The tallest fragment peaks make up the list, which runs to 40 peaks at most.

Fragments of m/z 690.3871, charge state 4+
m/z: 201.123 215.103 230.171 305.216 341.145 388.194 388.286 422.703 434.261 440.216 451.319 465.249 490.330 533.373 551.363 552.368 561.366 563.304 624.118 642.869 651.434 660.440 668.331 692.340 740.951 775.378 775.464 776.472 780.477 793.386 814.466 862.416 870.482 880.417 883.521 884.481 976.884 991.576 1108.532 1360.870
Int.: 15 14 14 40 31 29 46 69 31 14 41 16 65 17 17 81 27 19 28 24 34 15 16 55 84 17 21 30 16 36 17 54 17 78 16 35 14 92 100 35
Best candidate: (+304.21)-EEETSIDVAGK(+304.21)PNEVTK(+304.21)
Confidence: 99%
Alternatives: none in contention
Mods: a TMTpro tag on the N-terminus, a TMTpro tag on K11 and a TMTpro tag on K17; Chemical formula: C101[13C]21H203N23[15N]6O41; Monoisotopic mass: 2757.5218 Da; Bond coverage: 14 of 16; Source protein: Monocarboxylate transporter 1 (SLC16A1, P53985); Organism: Homo sapiens; Observed mass: 2757.519 Da
Peak annotations: 451.319 y1 +K(+304.21), 552.368 y2 +T, 651.434 y3 +V, 780.477 y4 +E, 991.576 y6 +PN, 740.951 y8(2+) +GK(+304.21), 776.472 y9(2+) +A, 883.521 y11(2+) +DV, 434.261 b1 +(+304.21)-E, 563.304 b2 +E, 692.340 b3 +E, 793.386 b4 +T, 880.417 b5 +S, 1108.532 b7 +ID, 884.481 b11(2+), 775.378 b4-H2O, 862.416 b5-H2O, 201.123 int(SI), 215.103 int(DV), 341.145 int(PNE), 440.216 int(PNEV), 490.330 int(GK(+304.21)), 561.366 int(AGK(+304.21)), 660.440 int(VAGK(+304.21)), 305.216 cleaved tag

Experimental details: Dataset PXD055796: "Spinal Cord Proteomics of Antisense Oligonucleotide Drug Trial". The specimen is from Homo sapiens. Sample details: run type: fraction series; material: spinal cord tissue; extract: high-pH reversed-phase peptide fraction; fraction: 60. Digest: trypsin. Fragmentation was carried out by HCD, with Orbitrap Astral as the instrument.